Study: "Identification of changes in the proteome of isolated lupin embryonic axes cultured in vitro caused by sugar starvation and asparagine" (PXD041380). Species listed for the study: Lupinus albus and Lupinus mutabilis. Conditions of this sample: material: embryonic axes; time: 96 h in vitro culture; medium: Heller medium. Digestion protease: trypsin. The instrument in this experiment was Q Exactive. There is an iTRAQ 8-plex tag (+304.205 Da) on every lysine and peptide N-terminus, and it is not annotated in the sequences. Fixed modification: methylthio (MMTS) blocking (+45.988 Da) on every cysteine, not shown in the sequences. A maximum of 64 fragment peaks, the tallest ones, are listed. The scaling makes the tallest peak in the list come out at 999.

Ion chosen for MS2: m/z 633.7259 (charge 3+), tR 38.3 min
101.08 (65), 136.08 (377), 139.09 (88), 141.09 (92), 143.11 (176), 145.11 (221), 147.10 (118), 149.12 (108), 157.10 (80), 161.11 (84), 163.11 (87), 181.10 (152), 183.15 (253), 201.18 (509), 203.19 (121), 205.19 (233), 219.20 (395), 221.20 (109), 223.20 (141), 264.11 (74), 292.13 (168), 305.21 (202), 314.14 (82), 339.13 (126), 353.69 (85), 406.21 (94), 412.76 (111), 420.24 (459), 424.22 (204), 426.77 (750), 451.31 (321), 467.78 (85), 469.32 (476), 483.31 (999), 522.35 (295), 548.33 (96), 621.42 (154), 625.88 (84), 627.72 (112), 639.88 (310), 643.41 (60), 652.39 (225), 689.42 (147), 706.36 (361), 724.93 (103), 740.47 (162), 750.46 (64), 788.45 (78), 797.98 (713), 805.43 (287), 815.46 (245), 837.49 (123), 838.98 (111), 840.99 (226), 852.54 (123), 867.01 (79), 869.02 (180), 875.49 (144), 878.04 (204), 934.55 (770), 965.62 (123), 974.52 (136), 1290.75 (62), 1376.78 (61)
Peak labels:
  451.31 y1+ +K
  522.35 y2+ +A
  621.42 y3+ +V
  750.46 y4+ +E
  837.49 y5+ +S
  934.55 y6+ +P
  467.78 y6++
  740.47 y8++ +KI
  420.24 b1+ +D
  852.54 b2+ +K
  426.77 b2++
  965.62 b3+ +I
  483.31 b3++
  639.88 b6++ +PSE
  689.42 b7++ +V
  724.93 b8++ +A
  627.72 p-H2O+++
  305.21 tag ion
Ranked matches:
1. DKIPSEVAK 99%
Elemental formula: C64[13C]21H147N20[15N]3O24